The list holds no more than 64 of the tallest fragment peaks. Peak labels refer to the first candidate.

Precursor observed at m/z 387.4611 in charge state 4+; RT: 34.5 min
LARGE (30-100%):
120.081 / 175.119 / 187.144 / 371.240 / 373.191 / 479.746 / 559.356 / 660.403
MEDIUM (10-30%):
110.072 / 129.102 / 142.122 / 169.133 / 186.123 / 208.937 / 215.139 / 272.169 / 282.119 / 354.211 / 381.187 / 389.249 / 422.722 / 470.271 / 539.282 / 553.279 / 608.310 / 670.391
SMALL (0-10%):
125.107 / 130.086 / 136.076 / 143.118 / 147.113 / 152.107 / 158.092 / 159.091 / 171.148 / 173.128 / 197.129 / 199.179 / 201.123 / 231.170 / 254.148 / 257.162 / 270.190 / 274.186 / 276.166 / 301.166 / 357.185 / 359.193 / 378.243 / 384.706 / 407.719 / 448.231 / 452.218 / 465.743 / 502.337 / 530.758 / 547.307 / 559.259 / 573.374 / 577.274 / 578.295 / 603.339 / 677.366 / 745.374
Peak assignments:
Imm-H 110.072
Imm-F 120.081
y1-NH3 158.092
int(PV-CO) 169.133
y1 175.119
y3++ 186.123
int(PV) 197.129
y2-NH3 257.162
y2 274.186
b3 282.119
y3-NH3 354.211
y3 371.240
b8++ 373.191
b4 381.187
b9++ 422.722
b5 452.218
b10++ 479.746
b11++ 553.279
b7 608.310
b8 745.374
Call: SGHVAGVHVNFAPVR
Chance of being right: 99%
Modifications: none | Error: -0.7 ppm | Intensity explained: 50% | Backbone bonds with an ion: 11 of 14 | Source protein: Microsomal epoxide hydrolase (RAM_40085, A0A9R0UD15) | Protein positions: 184-198 | Neutral mass: 1545.815 Da | Order not shown by the fragments: S1-H3, G6-V7

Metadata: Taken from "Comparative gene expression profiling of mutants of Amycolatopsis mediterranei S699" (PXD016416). Sample organism: Amycolatopsis mediterranei S699. The sample: material: cells. Proteins were cut into peptides with trypsin. MS instrument: Q Exactive.